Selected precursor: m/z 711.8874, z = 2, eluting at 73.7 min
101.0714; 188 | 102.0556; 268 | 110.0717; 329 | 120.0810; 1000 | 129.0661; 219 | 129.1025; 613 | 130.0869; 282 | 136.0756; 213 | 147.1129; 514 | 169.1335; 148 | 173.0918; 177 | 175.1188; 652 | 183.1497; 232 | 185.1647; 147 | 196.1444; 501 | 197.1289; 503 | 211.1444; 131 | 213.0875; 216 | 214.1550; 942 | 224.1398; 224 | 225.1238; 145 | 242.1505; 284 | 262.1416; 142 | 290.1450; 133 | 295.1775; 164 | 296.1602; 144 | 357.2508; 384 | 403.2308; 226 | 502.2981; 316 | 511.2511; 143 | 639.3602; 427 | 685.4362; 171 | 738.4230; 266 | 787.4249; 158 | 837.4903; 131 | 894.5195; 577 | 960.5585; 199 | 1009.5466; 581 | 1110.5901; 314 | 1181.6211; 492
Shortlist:
1. QIATN(deam)GVVHVIDR [99%]
Formula: C61H103N19O20
Precursor mass error: -1.7 ppm
From protein: Periostin (POSTN, Q15063)
Neutral mass: 1421.760 Da
Order taken from the database: Q1-I2
Interpreted peaks: 214.1550 = a2 | 175.1188 = y1 | 1009.5466 = y9 | 894.5195 = y8 | 1181.6211 = y11 | 639.3602 = y5 | 110.0717 = immonium H | 502.2981 = y4 | 1110.5901 = y10 | 242.1505 = b2 | 738.4230 = y6 | 403.2308 = y3 | 224.1398 = b2-18 | 101.0714 = a1 | 173.0918 = int. AT | 295.1775 = b3-18 | 225.1238 = b2-17 | 296.1602 = b3-17 | 511.2511 = b5-18 | 290.1450 = y2 | 837.4903 = y7

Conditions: Sample organism: Homo sapiens. The technique used to fragment the peptides was HCD.